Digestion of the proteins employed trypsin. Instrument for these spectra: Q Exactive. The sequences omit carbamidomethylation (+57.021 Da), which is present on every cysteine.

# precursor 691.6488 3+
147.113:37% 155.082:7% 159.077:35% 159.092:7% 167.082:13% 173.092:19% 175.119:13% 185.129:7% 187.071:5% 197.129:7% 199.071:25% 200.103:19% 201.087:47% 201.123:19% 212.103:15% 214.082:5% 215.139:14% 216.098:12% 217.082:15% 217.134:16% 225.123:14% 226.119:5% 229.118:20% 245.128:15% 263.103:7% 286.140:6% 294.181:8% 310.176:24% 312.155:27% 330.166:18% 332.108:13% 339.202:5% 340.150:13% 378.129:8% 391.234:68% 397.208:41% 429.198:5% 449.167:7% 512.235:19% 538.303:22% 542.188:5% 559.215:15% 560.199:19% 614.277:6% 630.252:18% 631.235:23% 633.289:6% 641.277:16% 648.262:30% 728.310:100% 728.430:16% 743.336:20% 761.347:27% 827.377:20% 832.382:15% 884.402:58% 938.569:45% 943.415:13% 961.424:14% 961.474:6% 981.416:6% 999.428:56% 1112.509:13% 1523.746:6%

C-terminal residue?
Lysine (K)

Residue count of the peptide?
19 residues.

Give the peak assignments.
147.113: y1, 310.176: y2, 397.208: y3, 512.235: y4, 641.277: y5, 728.310: y6, 827.377: y7, 884.402: y8, 999.428: y9, 1112.509: y10, 200.103: b2, 648.262: b6, 761.347: b7, 832.382: b8, 961.424: b9, 981.416: y9-H2O, 559.215: b5-H2O, 560.199: b5-NH3, 630.252: b6-H2O, 631.235: b6-NH3, 743.336: b7-H2O, 943.415: b9-H2O, 159.077: int(DA-CO), 173.092: int(AE-CO), 185.129: int(AL), 187.071: int(DA), 199.071: int(SE-H2O), 201.087: int(AE), 201.123: int(LD-CO), 217.082: int(SE), 229.118: int(LD), 263.103: int(FD), 286.140: int(LDG), 332.108: int(SED), 378.129: int(FDD), 429.198: int(AELD), 449.167: int(AFDD)

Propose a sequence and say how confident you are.
QAFDDALAELDGVSEDSYK (0.99)

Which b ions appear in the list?
b2, b6, b7, b8 and b9.